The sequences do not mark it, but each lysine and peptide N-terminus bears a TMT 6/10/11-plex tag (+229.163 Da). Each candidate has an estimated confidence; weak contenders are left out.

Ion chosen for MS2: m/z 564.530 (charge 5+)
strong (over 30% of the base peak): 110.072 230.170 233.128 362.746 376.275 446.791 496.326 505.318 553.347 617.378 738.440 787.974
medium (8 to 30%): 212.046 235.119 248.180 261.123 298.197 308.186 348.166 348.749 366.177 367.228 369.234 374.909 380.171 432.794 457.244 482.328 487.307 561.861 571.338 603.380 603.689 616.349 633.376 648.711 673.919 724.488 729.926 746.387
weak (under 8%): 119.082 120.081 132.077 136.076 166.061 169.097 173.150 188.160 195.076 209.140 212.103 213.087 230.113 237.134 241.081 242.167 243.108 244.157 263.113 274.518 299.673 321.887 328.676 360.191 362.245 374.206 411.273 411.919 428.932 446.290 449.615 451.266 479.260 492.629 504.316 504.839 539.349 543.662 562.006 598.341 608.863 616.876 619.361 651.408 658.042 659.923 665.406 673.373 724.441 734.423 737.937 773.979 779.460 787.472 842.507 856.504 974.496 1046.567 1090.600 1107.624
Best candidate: HKPAVNQIEVHPYLTQEK, probability 99%
PTMs: only the fixed ones | Calculated monoisotopic mass: 2817.6110 Da | Explained intensity: 78% | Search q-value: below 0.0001 | Precursor neutral mass: 2817.614 Da
Labelled peaks:
110.07: Imm-H
136.08: Imm-Y
169.10: int(PA)
209.14: int(VH-CO)
212.10: int(TQ-H2O)
230.11: int(TQ)
230.17: whole tag
233.13: int(PY-CO)
235.12: int(HP)
237.13: int(VH)
242.17: b2 3+
243.11: int(NQ)
244.16: y2-H2O 2+
261.12: int(PY)
274.52: b3 3+
298.20: b4 3+
308.19: y3-H2O 2+
348.17: int(EVH-H2O)
362.75: b2 2+
366.18: int(EVH)
367.23: b1
369.23: b6 3+
374.21: int(PYL)
376.28: y1
411.27: b3 2+
411.92: b7 3+
446.79: b4 2+
449.62: b8 3+
479.26: int(IEVH)
487.31: y2-H2O
492.63: b9 3+
496.33: b5 2+
505.32: y2
553.35: b6 2+
571.34: b11 3+
603.69: b12 3+
608.86: b7-NH3 2+
616.35: y3-NH3
617.38: b7 2+
633.38: y3
658.04: b13 3+
665.41: b8-NH3 2+
673.92: b8 2+
724.49: b2
729.93: b9-NH3 2+
734.42: y4
738.44: b9 2+
779.46: b10-NH3 2+
787.97: b10 2+
856.50: b11 2+
1090.60: y7-NH3
1107.62: y7

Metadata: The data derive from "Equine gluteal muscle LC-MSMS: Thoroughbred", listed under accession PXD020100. Origin (species): Equus caballus. Sample details: strain: Thoroughbred; material: gluteus medius muscle; mixed groups: 5 RER-susceptible and 5 control horses in one TMT11 multiplex. The protein sample was treated with trypsin for digestion. Recorded on Q Exactive HF.